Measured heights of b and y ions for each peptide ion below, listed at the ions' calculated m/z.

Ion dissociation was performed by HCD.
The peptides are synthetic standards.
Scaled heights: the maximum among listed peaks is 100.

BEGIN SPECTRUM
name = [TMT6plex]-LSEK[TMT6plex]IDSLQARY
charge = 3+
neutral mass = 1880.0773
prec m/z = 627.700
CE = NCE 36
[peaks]
Peak: 182.0812, Intensity: 4 (y1)
Peak: 338.1823, Intensity: 2 (y2)
Peak: 343.2543, Intensity: 13 (b1)
Peak: 409.2194, Intensity: 4 (y3)
Peak: 430.2863, Intensity: 7 (b2)
Peak: 458.7970, Intensity: 18 (b4^2+)
Peak: 515.3391, Intensity: 10 (b5^2+)
Peak: 537.2780, Intensity: 3 (y4)
Peak: 559.3289, Intensity: 10 (b3)
Peak: 572.8525, Intensity: 100 (b6^2+)
Peak: 616.3685, Intensity: 47 (b7^2+)
Peak: 650.3621, Intensity: 5 (y5)
Peak: 661.8851, Intensity: 11 (y9^2+)
Peak: 672.9106, Intensity: 27 (b8^2+)
Peak: 726.4064, Intensity: 5 (y10^2+)
Peak: 736.9399, Intensity: 31 (b9^2+)
Peak: 737.3940, Intensity: 70 (y6)
Peak: 769.9224, Intensity: 30 (y11^2+)
Peak: 772.4584, Intensity: 23 (b10^2+)
Peak: 852.4210, Intensity: 11 (y7)
Peak: 965.5051, Intensity: 7 (y8)
Peak: 1344.8138, Intensity: 1 (b8)
END SPECTRUM

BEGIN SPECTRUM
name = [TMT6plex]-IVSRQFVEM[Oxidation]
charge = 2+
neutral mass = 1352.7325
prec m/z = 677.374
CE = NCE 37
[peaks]
Peak: 166.0532, Intensity: 29 (y1)
Peak: 295.0958, Intensity: 4 (y2)
Peak: 343.2543, Intensity: 33 (b1)
Peak: 407.2608, Intensity: 15 (b5^2+)
Peak: 442.3227, Intensity: 28 (b2)
Peak: 480.7950, Intensity: 38 (b6^2+)
Peak: 529.3547, Intensity: 18 (b3)
Peak: 530.3292, Intensity: 52 (b7^2+)
Peak: 594.8505, Intensity: 100 (b8^2+)
Peak: 685.4558, Intensity: 26 (b4)
Peak: 813.5144, Intensity: 5 (b5)
Peak: 960.5828, Intensity: 9 (b6)
Peak: 1011.4928, Intensity: 13 (y8)
Peak: 1059.6512, Intensity: 10 (b7)
Peak: 1188.6938, Intensity: 5 (b8)
END SPECTRUM

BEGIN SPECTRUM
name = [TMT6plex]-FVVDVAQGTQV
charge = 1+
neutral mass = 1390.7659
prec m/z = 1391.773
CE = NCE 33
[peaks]
Peak: 377.2386, Intensity: 20 (b1)
Peak: 476.3070, Intensity: 30 (b2)
Peak: 532.2725, Intensity: 1 (y5)
Peak: 575.3754, Intensity: 21 (b3)
Peak: 603.3097, Intensity: 1 (y6)
Peak: 690.4024, Intensity: 100 (b4)
Peak: 789.4708, Intensity: 44 (b5)
Peak: 860.5079, Intensity: 39 (b6)
Peak: 988.5665, Intensity: 24 (b7)
Peak: 1045.5880, Intensity: 14 (b8)
Peak: 1146.6356, Intensity: 9 (b9)
Peak: 1274.6942, Intensity: 7 (b10)
END SPECTRUM

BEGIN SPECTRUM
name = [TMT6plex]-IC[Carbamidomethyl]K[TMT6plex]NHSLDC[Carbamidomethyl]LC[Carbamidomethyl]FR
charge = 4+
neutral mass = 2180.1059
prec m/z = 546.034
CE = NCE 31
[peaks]
Peak: 175.1190, Intensity: 25 (y1)
Peak: 322.1874, Intensity: 7 (y2)
Peak: 343.2543, Intensity: 6 (b1)
Peak: 371.2197, Intensity: 12 (b5^3+)
Peak: 400.2304, Intensity: 10 (b6^3+)
Peak: 430.7751, Intensity: 18 (b3^2+)
Peak: 437.9251, Intensity: 1 (b7^3+)
Peak: 476.2674, Intensity: 8 (b8^3+)
Peak: 482.2180, Intensity: 18 (y3)
Peak: 487.7965, Intensity: 100 (b4^2+)
Peak: 503.2849, Intensity: 2 (b2)
Peak: 529.6110, Intensity: 1 (b9^3+)
Peak: 556.3260, Intensity: 18 (b5^2+)
END SPECTRUM

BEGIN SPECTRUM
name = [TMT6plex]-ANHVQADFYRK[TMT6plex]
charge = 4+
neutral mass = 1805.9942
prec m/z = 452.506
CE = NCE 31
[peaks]
Peak: 276.6582, Intensity: 38 (b3^2+)
Peak: 301.2073, Intensity: 3 (b1)
Peak: 326.1924, Intensity: 8 (b4^2+)
Peak: 376.2757, Intensity: 8 (y1)
Peak: 390.2217, Intensity: 7 (b5^2+)
Peak: 415.2502, Intensity: 36 (b2)
Peak: 419.2381, Intensity: 1 (y8^3+)
Peak: 421.7579, Intensity: 29 (y4^2+)
Peak: 425.7403, Intensity: 2 (b6^2+)
Peak: 464.9244, Intensity: 2 (y9^3+)
Peak: 479.2714, Intensity: 5 (y5^2+)
Peak: 483.2538, Intensity: 10 (b7^2+)
Peak: 514.7900, Intensity: 29 (y6^2+)
Peak: 552.3091, Intensity: 47 (b3)
Peak: 556.7880, Intensity: 2 (b8^2+)
Peak: 578.8193, Intensity: 100 (y7^2+)
Peak: 628.3535, Intensity: 31 (y8^2+)
Peak: 651.3776, Intensity: 4 (b4)
END SPECTRUM

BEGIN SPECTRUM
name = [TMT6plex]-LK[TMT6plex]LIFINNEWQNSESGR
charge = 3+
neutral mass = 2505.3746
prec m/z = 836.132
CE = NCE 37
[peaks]
Peak: 175.1190, Intensity: 17 (y1)
Peak: 232.1404, Intensity: 6 (y2)
Peak: 319.1725, Intensity: 29 (y3)
Peak: 343.2543, Intensity: 21 (b1)
Peak: 350.7597, Intensity: 51 (b2^2+)
Peak: 407.3018, Intensity: 95 (b3^2+)
Peak: 448.2150, Intensity: 7 (y4)
Peak: 463.8438, Intensity: 100 (b4^2+)
Peak: 535.2471, Intensity: 15 (y5)
Peak: 537.3780, Intensity: 74 (b5^2+)
Peak: 593.9200, Intensity: 21 (b6^2+)
Peak: 649.2900, Intensity: 23 (y6)
Peak: 650.9415, Intensity: 28 (b7^2+)
Peak: 700.5121, Intensity: 26 (b2)
Peak: 707.9630, Intensity: 16 (b8^2+)
Peak: 777.3486, Intensity: 23 (y7)
Peak: 813.5963, Intensity: 26 (b3)
Peak: 865.5239, Intensity: 1 (b10^2+)
Peak: 926.6803, Intensity: 22 (b4)
Peak: 963.4279, Intensity: 35 (y8)
Peak: 1073.7487, Intensity: 15 (b5)
Peak: 1082.5710, Intensity: 1 (y16^2+)
Peak: 1092.4705, Intensity: 11 (y9)
Peak: 1166.6387, Intensity: 2 (b16^2+)
Peak: 1186.8328, Intensity: 4 (b6)
Peak: 1206.5134, Intensity: 11 (y10)
Peak: 1300.8757, Intensity: 3 (b7)
Peak: 1320.5563, Intensity: 17 (y11)
Peak: 1414.9186, Intensity: 1 (b8)
Peak: 1433.6404, Intensity: 9 (y12)
Peak: 1543.9612, Intensity: 1 (b9)
Peak: 1580.7089, Intensity: 10 (y13)
Peak: 1693.7928, Intensity: 4 (y14)
Peak: 1806.8770, Intensity: 2 (y15)
END SPECTRUM

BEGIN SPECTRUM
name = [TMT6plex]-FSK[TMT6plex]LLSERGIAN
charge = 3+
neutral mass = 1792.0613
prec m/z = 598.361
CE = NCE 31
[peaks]
Peak: 133.0608, Intensity: 65 (y1)
Peak: 204.0979, Intensity: 63 (y2)
Peak: 377.2386, Intensity: 40 (b1)
Peak: 411.2679, Intensity: 47 (b3^2+)
Peak: 464.2707, Intensity: 8 (b2)
Peak: 467.8099, Intensity: 70 (b4^2+)
Peak: 524.3520, Intensity: 100 (b5^2+)
Peak: 530.3045, Intensity: 35 (y5)
Peak: 567.8680, Intensity: 30 (b6^2+)
Peak: 632.3893, Intensity: 90 (b7^2+)
Peak: 665.4062, Intensity: 15 (y10^2+)
Peak: 708.9222, Intensity: 43 (y11^2+)
Peak: 710.4398, Intensity: 8 (b8^2+)
Peak: 746.3792, Intensity: 23 (y7)
Peak: 795.4926, Intensity: 12 (b10^2+)
Peak: 831.0112, Intensity: 10 (b11^2+)
Peak: 859.4632, Intensity: 12 (y8)
Peak: 972.5472, Intensity: 10 (y9)
END SPECTRUM

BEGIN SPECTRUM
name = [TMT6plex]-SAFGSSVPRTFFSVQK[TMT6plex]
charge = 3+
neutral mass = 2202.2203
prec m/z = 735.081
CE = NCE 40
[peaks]
Peak: 317.2022, Intensity: 53 (b1)
Peak: 376.2757, Intensity: 89 (y1)
Peak: 388.2393, Intensity: 47 (b2)
Peak: 504.3343, Intensity: 52 (y2)
Peak: 535.3077, Intensity: 30 (b3)
Peak: 559.8114, Intensity: 10 (b9^2+)
Peak: 592.3292, Intensity: 21 (b4)
Peak: 603.4027, Intensity: 26 (y3)
Peak: 669.8902, Intensity: 21 (y9^2+)
Peak: 679.3613, Intensity: 39 (b5)
Peak: 690.4348, Intensity: 53 (y4)
Peak: 719.4244, Intensity: 3 (y10^2+)
Peak: 766.3933, Intensity: 100 (b6)
Peak: 800.9197, Intensity: 11 (b13^2+)
Peak: 834.9672, Intensity: 14 (y13^2+)
Peak: 850.4539, Intensity: 7 (b14^2+)
Peak: 865.4617, Intensity: 67 (b7)
Peak: 908.5014, Intensity: 12 (y14^2+)
Peak: 914.4832, Intensity: 13 (b15^2+)
Peak: 944.0200, Intensity: 14 (y15^2+)
Peak: 984.5716, Intensity: 19 (y6)
Peak: 1085.6193, Intensity: 23 (y7)
Peak: 1241.7203, Intensity: 3 (y8)
Peak: 1338.7732, Intensity: 5 (y9)
Peak: 1513.8000, Intensity: 5 (b12)
END SPECTRUM

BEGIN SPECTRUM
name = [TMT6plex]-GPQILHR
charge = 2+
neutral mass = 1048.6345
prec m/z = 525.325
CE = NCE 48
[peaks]
Peak: 175.1190, Intensity: 85 (y1)
Peak: 287.1917, Intensity: 24 (b1)
Peak: 312.1779, Intensity: 14 (y2)
Peak: 384.2444, Intensity: 5 (b2)
Peak: 425.2619, Intensity: 9 (y3)
Peak: 512.3030, Intensity: 100 (b3)
Peak: 538.3460, Intensity: 5 (y4)
Peak: 625.3871, Intensity: 45 (b4)
Peak: 666.4045, Intensity: 2 (y5)
Peak: 738.4711, Intensity: 11 (b5)
Peak: 763.4573, Intensity: 4 (y6)
END SPECTRUM

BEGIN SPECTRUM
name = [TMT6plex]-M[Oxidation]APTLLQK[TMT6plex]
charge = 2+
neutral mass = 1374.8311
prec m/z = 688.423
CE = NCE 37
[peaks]
Peak: 376.2757, Intensity: 62 (y1)
Peak: 377.2056, Intensity: 45 (b1)
Peak: 448.2427, Intensity: 23 (b2)
Peak: 464.8051, Intensity: 6 (y6^2+)
Peak: 500.3236, Intensity: 2 (y7^2+)
Peak: 504.3343, Intensity: 65 (y2)
Peak: 617.4184, Intensity: 49 (y3)
Peak: 646.3431, Intensity: 4 (b4)
Peak: 730.5024, Intensity: 31 (y4)
Peak: 759.4272, Intensity: 8 (b5)
Peak: 831.5501, Intensity: 14 (y5)
Peak: 872.5113, Intensity: 7 (b6)
Peak: 928.6029, Intensity: 100 (y6)
Peak: 999.6400, Intensity: 45 (y7)
END SPECTRUM

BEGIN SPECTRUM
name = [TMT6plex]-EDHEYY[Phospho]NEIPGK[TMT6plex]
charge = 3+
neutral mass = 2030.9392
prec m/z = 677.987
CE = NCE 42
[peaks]
Peak: 265.6786, Intensity: 10 (y3^2+)
Peak: 306.1530, Intensity: 25 (b3^2+)
Peak: 359.2128, Intensity: 5 (b1)
Peak: 370.6743, Intensity: 53 (b4^2+)
Peak: 376.2757, Intensity: 31 (y1)
Peak: 433.2972, Intensity: 31 (y2)
Peak: 452.2059, Intensity: 20 (b5^2+)
Peak: 474.2397, Intensity: 30 (b2)
Peak: 530.3500, Intensity: 100 (y3)
Peak: 573.7208, Intensity: 27 (b6^2+)
Peak: 611.2986, Intensity: 23 (b3)
Peak: 630.7422, Intensity: 20 (b7^2+)
Peak: 643.4340, Intensity: 4 (y4)
Peak: 695.2635, Intensity: 4 (b8^2+)
Peak: 740.3412, Intensity: 23 (b4)
Peak: 903.4046, Intensity: 5 (b5)
END SPECTRUM

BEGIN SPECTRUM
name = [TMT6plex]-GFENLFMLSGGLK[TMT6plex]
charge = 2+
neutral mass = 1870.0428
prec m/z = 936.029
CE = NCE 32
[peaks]
Peak: 287.1917, Intensity: 23 (b1)
Peak: 376.2757, Intensity: 100 (y1)
Peak: 434.2601, Intensity: 28 (b2)
Peak: 489.3598, Intensity: 21 (y2)
Peak: 546.3813, Intensity: 26 (y3)
Peak: 563.3027, Intensity: 56 (b3)
Peak: 603.4027, Intensity: 60 (y4)
Peak: 677.3456, Intensity: 65 (b4)
Peak: 690.4348, Intensity: 96 (y5)
Peak: 790.4297, Intensity: 70 (b5)
Peak: 803.5188, Intensity: 60 (y6)
Peak: 934.5593, Intensity: 55 (y7)
Peak: 937.4981, Intensity: 67 (b6)
Peak: 1068.5386, Intensity: 56 (b7)
Peak: 1081.6277, Intensity: 53 (y8)
Peak: 1181.6227, Intensity: 39 (b8)
Peak: 1194.7118, Intensity: 17 (y9)
Peak: 1268.6547, Intensity: 18 (b9)
Peak: 1308.7548, Intensity: 22 (y10)
Peak: 1325.6761, Intensity: 6 (b10)
Peak: 1382.6976, Intensity: 12 (b11)
Peak: 1437.7974, Intensity: 10 (y11)
Peak: 1495.7816, Intensity: 15 (b12)
Peak: 1584.8657, Intensity: 5 (y12)
END SPECTRUM